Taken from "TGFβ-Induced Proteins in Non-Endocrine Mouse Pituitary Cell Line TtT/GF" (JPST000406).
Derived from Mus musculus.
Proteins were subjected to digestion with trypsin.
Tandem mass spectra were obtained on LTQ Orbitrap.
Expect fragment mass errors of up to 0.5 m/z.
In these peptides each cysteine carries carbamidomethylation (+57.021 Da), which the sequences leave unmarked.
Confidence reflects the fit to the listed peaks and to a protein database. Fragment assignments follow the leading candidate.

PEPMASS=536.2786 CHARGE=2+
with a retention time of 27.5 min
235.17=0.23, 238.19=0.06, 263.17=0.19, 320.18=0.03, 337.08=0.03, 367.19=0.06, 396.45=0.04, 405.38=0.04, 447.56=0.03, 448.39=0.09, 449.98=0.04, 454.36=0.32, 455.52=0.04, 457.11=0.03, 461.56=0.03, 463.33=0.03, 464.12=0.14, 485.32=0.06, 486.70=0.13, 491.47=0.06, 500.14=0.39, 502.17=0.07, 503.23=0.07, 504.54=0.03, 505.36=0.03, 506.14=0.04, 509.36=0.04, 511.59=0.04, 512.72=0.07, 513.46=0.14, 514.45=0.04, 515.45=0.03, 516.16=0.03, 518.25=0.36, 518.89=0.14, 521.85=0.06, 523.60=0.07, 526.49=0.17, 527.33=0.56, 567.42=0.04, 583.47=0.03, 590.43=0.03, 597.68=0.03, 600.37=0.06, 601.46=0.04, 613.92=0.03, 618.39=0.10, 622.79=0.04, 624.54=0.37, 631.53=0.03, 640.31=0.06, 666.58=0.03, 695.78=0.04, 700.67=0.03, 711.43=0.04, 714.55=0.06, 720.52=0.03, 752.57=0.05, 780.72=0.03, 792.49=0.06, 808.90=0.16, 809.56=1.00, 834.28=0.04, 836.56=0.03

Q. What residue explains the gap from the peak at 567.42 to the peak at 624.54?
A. The residue mass of glycine (G) is 57.02, which matches the gap of 57.12.

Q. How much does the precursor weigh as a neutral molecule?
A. 1070.543 Da; that is (m/z − 1.00728) times 2.

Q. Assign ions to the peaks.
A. 238.19 -> y2, 367.19 -> y3, 454.36 -> y4, 567.42 -> y5, 624.54 -> y6, 752.57 -> y7, 809.56 -> y8, 486.70 -> y9++, 263.17 -> b2, 320.18 -> b3, 448.39 -> b4, 618.39 -> b6, 792.49 -> y8-NH3, 600.37 -> b6-H2O, 235.17 -> a2, 527.33 -> prec-H2O++, 455.52 -> y4 isotope

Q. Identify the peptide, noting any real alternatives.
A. VYGQGLSEGR[Label:13C(6)]
Estimated confidence: 99%

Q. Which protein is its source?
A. Filamin-B (Flnb, Q80X90), residues 2007 to 2016.

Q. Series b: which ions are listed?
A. b2, b3, b4 and b6.

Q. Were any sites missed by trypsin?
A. None present.